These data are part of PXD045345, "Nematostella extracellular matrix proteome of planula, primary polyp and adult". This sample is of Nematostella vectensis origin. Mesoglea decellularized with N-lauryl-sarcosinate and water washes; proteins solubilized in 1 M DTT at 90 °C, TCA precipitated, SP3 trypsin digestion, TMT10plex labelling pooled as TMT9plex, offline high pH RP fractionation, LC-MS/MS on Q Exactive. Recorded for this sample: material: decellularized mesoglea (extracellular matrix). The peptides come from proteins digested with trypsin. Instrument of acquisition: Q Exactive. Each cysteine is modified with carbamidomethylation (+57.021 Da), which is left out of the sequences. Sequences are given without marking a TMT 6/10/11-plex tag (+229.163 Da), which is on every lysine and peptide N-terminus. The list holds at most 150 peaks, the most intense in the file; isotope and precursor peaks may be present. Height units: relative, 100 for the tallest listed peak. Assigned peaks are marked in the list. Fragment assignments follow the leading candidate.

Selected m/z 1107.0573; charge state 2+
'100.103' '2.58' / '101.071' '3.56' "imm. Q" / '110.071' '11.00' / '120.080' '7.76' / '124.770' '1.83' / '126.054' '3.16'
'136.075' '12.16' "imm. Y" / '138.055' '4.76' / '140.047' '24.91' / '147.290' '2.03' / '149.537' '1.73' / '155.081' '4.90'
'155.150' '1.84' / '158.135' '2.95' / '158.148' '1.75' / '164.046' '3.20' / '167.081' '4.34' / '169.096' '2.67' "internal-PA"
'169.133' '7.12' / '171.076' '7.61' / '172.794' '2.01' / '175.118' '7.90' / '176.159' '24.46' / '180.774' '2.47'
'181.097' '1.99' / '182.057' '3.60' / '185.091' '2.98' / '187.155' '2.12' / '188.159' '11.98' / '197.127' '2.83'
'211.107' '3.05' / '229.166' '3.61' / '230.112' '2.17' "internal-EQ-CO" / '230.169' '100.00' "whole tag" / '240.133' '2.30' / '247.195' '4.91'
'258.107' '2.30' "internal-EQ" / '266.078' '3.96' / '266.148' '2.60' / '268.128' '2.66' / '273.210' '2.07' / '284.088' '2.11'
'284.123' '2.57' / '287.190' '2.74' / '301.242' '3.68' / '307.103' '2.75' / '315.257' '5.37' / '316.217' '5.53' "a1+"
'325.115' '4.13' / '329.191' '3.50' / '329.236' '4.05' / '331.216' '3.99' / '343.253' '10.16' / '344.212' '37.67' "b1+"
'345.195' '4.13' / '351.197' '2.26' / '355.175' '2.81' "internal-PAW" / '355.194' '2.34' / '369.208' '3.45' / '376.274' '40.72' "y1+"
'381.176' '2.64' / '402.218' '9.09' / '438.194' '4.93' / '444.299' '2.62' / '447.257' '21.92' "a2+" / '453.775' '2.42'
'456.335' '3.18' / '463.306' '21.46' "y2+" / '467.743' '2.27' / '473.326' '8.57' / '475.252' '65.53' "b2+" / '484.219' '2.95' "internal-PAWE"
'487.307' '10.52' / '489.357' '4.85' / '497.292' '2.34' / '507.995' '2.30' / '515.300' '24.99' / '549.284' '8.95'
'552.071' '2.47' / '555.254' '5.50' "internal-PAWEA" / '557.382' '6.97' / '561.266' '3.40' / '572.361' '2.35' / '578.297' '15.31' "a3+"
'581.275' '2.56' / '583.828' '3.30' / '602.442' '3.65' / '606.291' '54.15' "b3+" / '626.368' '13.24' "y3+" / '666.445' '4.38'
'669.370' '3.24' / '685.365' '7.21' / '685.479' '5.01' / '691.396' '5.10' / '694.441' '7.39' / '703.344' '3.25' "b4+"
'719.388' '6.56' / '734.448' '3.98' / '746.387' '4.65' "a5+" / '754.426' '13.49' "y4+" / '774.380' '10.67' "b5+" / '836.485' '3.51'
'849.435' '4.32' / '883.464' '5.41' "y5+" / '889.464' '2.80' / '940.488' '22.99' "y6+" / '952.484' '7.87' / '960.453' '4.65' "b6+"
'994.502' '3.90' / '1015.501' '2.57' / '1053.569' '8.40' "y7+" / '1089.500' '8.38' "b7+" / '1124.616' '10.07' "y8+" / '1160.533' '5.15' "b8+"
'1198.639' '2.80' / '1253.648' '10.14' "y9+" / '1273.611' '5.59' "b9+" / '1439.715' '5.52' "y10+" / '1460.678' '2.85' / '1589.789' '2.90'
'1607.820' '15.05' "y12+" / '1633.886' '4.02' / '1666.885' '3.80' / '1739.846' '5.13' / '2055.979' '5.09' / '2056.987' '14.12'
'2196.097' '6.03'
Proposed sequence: NMMPAWEALGEQYSK
Confidence in the match: almost certain
Modifications: only the fixed ones; Chemical formula: C93[13C]8H155N21[15N]2O28S2; Calculated monoisotopic mass: 2212.1062 Da; Error: -2.8 ppm; Share of listed intensity explained: 54%; Backbone bonds with an ion: 14 of 14; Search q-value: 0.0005; From protein: Thioredoxin domain-containing protein (NEMVEDRAFT_v1g191864, A7SNX3); Position in protein: 20-34; Protein's organism: Nematostella vectensis; Precursor neutral mass: 2212.100 Da; Residues the ladder does not order: none